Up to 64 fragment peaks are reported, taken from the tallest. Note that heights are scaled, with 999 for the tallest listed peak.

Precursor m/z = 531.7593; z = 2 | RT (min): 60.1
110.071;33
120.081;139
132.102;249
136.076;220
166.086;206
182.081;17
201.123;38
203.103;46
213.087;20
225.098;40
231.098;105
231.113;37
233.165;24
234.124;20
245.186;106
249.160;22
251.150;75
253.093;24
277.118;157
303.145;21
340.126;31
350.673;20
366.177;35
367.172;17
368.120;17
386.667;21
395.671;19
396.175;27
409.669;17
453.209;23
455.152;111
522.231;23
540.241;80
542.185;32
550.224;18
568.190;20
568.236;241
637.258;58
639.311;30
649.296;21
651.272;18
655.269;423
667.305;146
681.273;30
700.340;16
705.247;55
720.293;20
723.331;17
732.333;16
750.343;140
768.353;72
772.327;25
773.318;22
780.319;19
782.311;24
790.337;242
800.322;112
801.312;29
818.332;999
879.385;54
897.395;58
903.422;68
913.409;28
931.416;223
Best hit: LHDSSDYLL (99%)
Elemental formula: C47H71N11O17
Matched intensity: 57%
Bonds covered: 7 of 8
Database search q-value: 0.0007
Precursor neutral mass: 1061.504 Da
Residues the ladder does not order: L1-H2
Fragment assignments: 110.07 [imm. H] | 132.10 [y1] | 136.08 [imm. Y] | 245.19 [y2] | 251.15 [b2] | 253.09 [int. HD] | 366.18 [b3] | 409.67 [b7(2+)] | 453.21 [b4] | 522.23 [b5-H2O] | 540.24 [b5] | 637.26 [b6-H2O] | 655.27 [b6] | 790.34 [a7] | 800.32 [b7-H2O] | 818.33 [b7] | 903.42 [a8] | 913.41 [b8-H2O] | 931.42 [b8]
Probable co-eluting peptide: SHDDIVTEF (2+, m/z 531.74): 166.09 [y1] | 225.10 [b2] | 340.13 [b3] | 396.18 [y3] | 455.15 [b4] | 568.24 [b5] | 667.31 [b6] | 768.35 [b7] | 897.40 [b8]

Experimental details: The sample analysed here came from Homo sapiens. Sample conditions: extract: HLA-I bound peptides (immunoprecipitation). The peptides were measured without protease digestion. Instrument = Orbitrap Fusion Lumos; fragmentation = HCD.